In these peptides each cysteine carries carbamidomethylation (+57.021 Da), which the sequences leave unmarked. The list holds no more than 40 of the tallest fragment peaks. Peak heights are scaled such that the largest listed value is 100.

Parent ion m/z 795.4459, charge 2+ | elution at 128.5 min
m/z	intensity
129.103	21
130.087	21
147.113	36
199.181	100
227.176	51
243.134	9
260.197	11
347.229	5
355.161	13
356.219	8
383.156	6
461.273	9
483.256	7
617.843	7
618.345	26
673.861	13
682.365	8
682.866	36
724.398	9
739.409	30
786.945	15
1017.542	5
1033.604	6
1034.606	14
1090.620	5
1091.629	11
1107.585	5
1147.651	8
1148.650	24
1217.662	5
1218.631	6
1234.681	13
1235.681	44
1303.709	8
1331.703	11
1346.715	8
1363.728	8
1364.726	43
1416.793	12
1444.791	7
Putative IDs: no reliable match
Observed mass: 1588.877 Da

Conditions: enzyme=trypsin. Run on Q Exactive HF, fragmented with HCD.